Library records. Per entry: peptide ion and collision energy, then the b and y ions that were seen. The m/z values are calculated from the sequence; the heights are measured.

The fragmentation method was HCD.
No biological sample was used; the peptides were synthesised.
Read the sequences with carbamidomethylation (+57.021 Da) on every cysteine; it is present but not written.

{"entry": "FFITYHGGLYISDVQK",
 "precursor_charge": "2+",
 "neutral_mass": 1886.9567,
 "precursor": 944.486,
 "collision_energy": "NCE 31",
 "masses": [147.113, 275.171, 295.144, 374.240, 408.228, 576.299, 608.820, 672.339, 740.875, 797.417, 809.398, 1022.552, 1036.525, 1079.573, 1199.588, 1216.632, 1312.672, 1379.695, 1514.731],
 "heights": [48, 42, 91, 34, 15, 31, 18, 11, 41, 13, 11, 13, 15, 100, 50, 75, 16, 17, 16],
 "annotation": ["y1", "y2", "b2", "y3", "b3", "y5", "y11 2+", "b5", "y13 2+", "y14 2+", "b6", "y9", "b9", "y10", "b10", "y11", "b11", "y12", "b13"]}

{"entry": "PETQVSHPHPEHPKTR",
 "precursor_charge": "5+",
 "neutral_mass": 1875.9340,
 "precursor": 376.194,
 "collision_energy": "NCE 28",
 "masses": [175.119, 227.103, 251.161, 276.167, 288.828, 319.690, 328.150, 366.865, 404.262, 412.551, 432.738, 441.562, 456.209, 474.585, 501.314, 549.794, 638.373, 642.309, 864.469],
 "heights": [7, 32, 100, 19, 46, 25, 19, 15, 31, 13, 46, 22, 26, 11, 38, 47, 9, 7, 44],
 "annotation": ["y1", "b2", "y4 2+", "y2", "y7 3+", "y5 2+", "b3", "y9 3+", "y3", "y10 3+", "y7 2+", "y11 3+", "b4", "y12 3+", "y4", "y9 2+", "y5", "b6", "y7"]}

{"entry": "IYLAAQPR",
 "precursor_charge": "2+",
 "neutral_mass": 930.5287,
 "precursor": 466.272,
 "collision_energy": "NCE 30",
 "masses": [175.119, 272.172, 277.155, 328.198, 390.239, 400.230, 471.267, 542.305, 655.389, 818.452],
 "heights": [6, 6, 34, 2, 4, 5, 22, 53, 100, 24],
 "annotation": ["y1", "y2", "b2", "y6 2+", "b3", "y3", "y4", "y5", "y6", "y7"]}

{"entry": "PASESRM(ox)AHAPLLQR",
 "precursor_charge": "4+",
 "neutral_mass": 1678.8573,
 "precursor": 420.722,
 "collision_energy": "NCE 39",
 "masses": [169.097, 175.119, 256.129, 303.178, 313.703, 314.656, 328.484, 385.172, 388.174, 416.262, 423.692, 492.222, 527.740, 529.346, 626.398, 628.305, 697.436, 756.391, 846.377],
 "heights": [30, 49, 5, 21, 30, 3, 6, 6, 5, 83, 6, 13, 4, 73, 100, 2, 13, 2, 8],
 "annotation": ["b2", "y1", "b3", "y2", "y5 2+", "b6 2+", "b9 3+", "b4", "b7 2+", "y3", "b8 2+", "b9 2+", "b10 2+", "y4", "y5", "b6", "y6", "y13 2+", "b8"]}

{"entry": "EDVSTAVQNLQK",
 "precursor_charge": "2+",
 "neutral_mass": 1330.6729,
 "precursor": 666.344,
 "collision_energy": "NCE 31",
 "masses": [147.113, 245.077, 275.171, 344.145, 388.255, 431.177, 451.259, 502.298, 532.225, 630.357, 729.425, 800.462, 901.510, 988.542, 1087.611],
 "heights": [43, 100, 12, 33, 7, 13, 5, 27, 8, 47, 57, 66, 59, 82, 16],
 "annotation": ["y1", "b2", "y2", "b3", "y3", "b4", "y8 2+", "y4", "b5", "y5", "y6", "y7", "y8", "y9", "y10"]}

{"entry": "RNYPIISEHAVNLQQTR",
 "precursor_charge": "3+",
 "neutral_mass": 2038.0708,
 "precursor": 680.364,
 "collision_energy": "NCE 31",
 "masses": [175.119, 266.137, 271.151, 276.167, 322.679, 379.221, 404.225, 422.737, 434.215, 532.284, 533.791, 555.788, 591.307, 598.313, 640.841, 641.829, 644.352, 645.368, 697.862, 698.371, 754.404, 754.913, 757.436, 759.411, 803.439, 818.434, 844.468, 858.479, 884.971, 929.516, 932.987, 941.992, 973.510, 1066.575, 1110.569, 1195.618, 1282.650],
 "heights": [14, 6, 2, 8, 2, 4, 8, 4, 15, 19, 44, 100, 81, 4, 22, 16, 39, 33, 17, 22, 15, 9, 27, 72, 6, 6, 14, 100, 2, 86, 2, 2, 92, 17, 4, 5, 6],
 "annotation": ["y1", "b4 2+", "b2", "y2", "b5 2+", "b6 2+", "y3", "b7 2+", "b3", "y4", "y9 2+", "b9 2+", "b10 2+", "y10 2+", "b11 2+", "y11 2+", "b5", "y5", "b12 2+", "y12 2+", "b13 2+", "y13 2+", "b6", "y6", "y14 2+", "b14 2+", "b7", "y7", "y15 2+", "y8", "b16 2+", "y16 2+", "b8", "y9", "b9", "y10", "y11"]}